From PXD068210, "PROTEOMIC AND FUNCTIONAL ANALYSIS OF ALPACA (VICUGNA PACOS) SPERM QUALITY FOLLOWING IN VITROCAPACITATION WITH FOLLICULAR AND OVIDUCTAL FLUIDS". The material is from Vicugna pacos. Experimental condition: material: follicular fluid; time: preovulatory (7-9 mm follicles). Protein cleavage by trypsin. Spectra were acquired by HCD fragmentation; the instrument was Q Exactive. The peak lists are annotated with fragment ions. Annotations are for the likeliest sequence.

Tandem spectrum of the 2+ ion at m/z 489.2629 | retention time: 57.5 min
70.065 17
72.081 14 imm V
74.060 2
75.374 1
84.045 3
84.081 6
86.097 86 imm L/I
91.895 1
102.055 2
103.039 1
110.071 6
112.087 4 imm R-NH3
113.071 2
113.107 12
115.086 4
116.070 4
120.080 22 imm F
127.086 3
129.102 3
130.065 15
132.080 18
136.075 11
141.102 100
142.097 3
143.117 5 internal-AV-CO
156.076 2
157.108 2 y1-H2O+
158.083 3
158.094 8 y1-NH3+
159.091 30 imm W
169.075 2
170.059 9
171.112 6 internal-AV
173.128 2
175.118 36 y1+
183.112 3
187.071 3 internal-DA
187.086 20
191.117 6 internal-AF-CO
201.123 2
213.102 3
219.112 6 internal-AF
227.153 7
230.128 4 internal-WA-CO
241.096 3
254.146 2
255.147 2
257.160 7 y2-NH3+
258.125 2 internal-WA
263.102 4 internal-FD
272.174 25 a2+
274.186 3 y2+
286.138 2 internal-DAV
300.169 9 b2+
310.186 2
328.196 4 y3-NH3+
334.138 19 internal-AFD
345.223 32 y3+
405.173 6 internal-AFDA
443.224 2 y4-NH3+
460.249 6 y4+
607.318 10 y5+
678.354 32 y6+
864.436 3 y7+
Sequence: LWAFDAVR (99%)
Formula: C47H68N12O11 | Theoretical neutral mass: 976.5131 Da | Precursor mass error: -1.8 ppm | Explained intensity: 59% | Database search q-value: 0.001 | Precursor neutral mass: 976.511 Da | Order not shown by the fragments: none